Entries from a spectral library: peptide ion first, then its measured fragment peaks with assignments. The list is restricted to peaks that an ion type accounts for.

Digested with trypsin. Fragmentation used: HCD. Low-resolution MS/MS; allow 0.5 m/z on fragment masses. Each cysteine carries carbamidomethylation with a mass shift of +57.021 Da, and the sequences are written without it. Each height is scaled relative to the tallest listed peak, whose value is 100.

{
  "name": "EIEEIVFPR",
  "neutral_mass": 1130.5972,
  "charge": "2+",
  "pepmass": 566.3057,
  "mz": [215.15, 518.31, 889.58, 631.45, 419.28, 890.56, 272.19, 632.44, 255.20, 760.55, 175.12, 243.15, 225.10, 354.16, 871.58, 420.25, 761.52, 402.28, 120.02, 742.52, 372.20, 872.58, 254.12, 483.22, 403.32, 743.60],
  "ab": [100, 93, 83, 74, 67, 42, 41, 34, 33, 32, 27, 24, 24, 17, 17, 17, 17, 15, 14, 13, 11, 8, 5, 4, 4, 4],
  "assignment": ["a2+", "y4+", "y7+", "y5+", "y3+", "y7+ isotope", "y2+", "y5+ isotope", "y2-NH3+", "y6+", "y1+", "b2+", "b2-H2O+", "b3-H2O+", "y7-H2O+", "y3+ isotope", "y6+ isotope", "y3-NH3+", "imm. F", "y6-H2O+", "b3+", "y7-H2O+ isotope", "y2-H2O+", "b4-H2O+", "y3-NH3+ isotope", "y6-H2O+ isotope"]
}
Reliability: high, 99%

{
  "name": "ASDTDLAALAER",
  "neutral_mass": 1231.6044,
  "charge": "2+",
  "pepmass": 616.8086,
  "mz": [630.44, 559.43, 858.59, 743.51, 631.42, 959.66, 256.20, 175.11, 488.35, 744.50, 560.32, 859.56, 1074.63, 960.63, 159.06, 375.21, 131.10, 1075.66, 304.16, 141.09, 358.21, 581.39, 472.24, 286.18, 357.27, 157.13, 489.33, 274.08, 585.33, 490.20],
  "ab": [100, 70, 50, 42, 39, 33, 30, 25, 25, 25, 24, 23, 23, 16, 16, 16, 15, 15, 14, 13, 11, 10, 10, 9, 8, 7, 7, 6, 6, 6],
  "assignment": ["y6+", "y5+", "y8+", "y7+", "y6+ isotope", "y9+", "b3-H2O+", "y1+", "y4+", "y7+ isotope", "y5+ isotope", "y8+ isotope", "y10+", "y9+ isotope", "b2+", "y3+ or b4+", "a2+", "y10+ isotope", "y2+", "b2-H2O+", "y3-NH3+ or b4-NH3+", "y11++", "b5-H2O+", "y2-H2O+", "y3-H2O+ or b4-H2O+", "y1-H2O+", "y4+ isotope", "b3+", "b6-H2O+", "b5+"]
}
Reliability: high, 99%

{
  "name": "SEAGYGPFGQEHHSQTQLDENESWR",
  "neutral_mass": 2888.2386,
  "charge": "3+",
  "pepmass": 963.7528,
  "mz": [217.07, 820.43, 1048.59, 189.10, 935.49, 1191.64, 1041.05, 1049.58, 1629.87, 1630.80, 448.25, 288.13, 821.44, 1492.88, 691.40, 345.18, 1163.12, 936.45, 327.23, 1176.68, 1277.66, 175.20, 1278.81, 1177.68, 480.25, 1405.79, 692.28, 1182.60],
  "ab": [100, 73, 69, 67, 57, 48, 41, 35, 34, 33, 32, 32, 31, 30, 30, 28, 28, 26, 26, 25, 25, 24, 23, 19, 18, 17, 16, 16],
  "assignment": ["b2+", "y6+", "y8+", "a2+", "y7+", "y20++", "y17++", "y8+ isotope", "y13+", "y13+ isotope", "y3+", "b3+", "y6+ isotope", "y12+", "y5+", "b4+", "y19++", "y7+ isotope", "b4-H2O+", "y9+", "y10+", "y1+", "y10+ isotope", "y9+ isotope", "a5+", "y11+", "y5+ isotope", "y20-H2O++"]
}
Reliability: high, 99%